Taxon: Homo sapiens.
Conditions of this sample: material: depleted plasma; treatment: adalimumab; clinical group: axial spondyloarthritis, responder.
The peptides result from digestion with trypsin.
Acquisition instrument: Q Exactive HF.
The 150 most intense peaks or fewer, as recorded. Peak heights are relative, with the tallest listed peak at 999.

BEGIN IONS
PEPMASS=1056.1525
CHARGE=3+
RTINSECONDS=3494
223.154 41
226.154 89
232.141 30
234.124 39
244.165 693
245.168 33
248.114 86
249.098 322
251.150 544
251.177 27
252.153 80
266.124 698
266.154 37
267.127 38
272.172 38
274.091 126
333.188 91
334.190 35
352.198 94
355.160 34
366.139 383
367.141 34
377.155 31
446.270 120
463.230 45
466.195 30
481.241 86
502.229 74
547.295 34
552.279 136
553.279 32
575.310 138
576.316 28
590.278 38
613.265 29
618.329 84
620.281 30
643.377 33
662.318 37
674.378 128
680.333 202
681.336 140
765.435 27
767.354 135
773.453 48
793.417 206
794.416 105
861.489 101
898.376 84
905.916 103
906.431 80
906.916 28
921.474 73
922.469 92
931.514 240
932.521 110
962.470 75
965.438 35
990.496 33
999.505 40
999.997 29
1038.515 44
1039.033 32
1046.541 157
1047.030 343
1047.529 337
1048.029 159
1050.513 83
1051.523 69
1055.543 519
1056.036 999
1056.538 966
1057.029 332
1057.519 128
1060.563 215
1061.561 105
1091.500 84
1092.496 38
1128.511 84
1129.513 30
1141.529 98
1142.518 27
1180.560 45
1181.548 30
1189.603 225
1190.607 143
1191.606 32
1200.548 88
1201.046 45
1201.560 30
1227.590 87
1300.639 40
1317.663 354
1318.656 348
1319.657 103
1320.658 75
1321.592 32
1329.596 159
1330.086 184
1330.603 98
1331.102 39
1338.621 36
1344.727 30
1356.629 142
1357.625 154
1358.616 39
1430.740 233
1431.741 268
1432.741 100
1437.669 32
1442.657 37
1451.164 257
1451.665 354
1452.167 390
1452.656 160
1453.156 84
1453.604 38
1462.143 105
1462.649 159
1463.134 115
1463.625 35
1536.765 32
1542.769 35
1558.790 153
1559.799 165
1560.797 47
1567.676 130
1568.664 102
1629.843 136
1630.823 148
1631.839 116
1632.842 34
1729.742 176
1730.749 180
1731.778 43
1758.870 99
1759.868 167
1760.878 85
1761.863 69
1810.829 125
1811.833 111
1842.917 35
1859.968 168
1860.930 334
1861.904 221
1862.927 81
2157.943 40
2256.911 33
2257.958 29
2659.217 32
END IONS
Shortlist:
#1 HQPQEFPTYVEPTNDEIC(triox)EAFRKDPK - 0.30
Precursor neutral mass: 3165.436 Da
What each peak is: 244.165 y(2), 643.377 y(5), 861.489 y(7), 1141.529 y(9), 1810.829 y(15), 905.916 y(15)++, 1200.548 y(20)++, 1338.621 y(22)++, 1451.164 y(24)++, 266.124 b(2), 620.281 b(5), 767.354 b(6), 965.438 b(8), 1128.511 b(9), 1227.590 b(10), 1356.629 b(11), 1462.143 b(24)++, 226.154 y(2)-H2O, 2659.217 y(22)-NH3, 1329.596 y(22)-H2O++, 1442.657 y(24)-NH3++, 248.114 b(2)-H2O, 249.098 b(2)-NH3, 1453.604 b(24)-NH3++, 355.160 int PQE, 502.229 int PQEF, 547.295 int FRKD, 590.278 int PTYVE, 245.168 y(2) 13C, 267.127 b(2) 13C, 1129.513 b(9) 13C, 1201.046 y(20)++ 13C, 1357.625 b(11) 13C, 1358.616 b(11) 13C2, 1451.665 y(24)++ 13C, 1452.167 y(24)++ 13C2, 1452.656 y(24)++ 13C3, 1462.649 b(24)++ 13C, 1811.833 y(15) 13C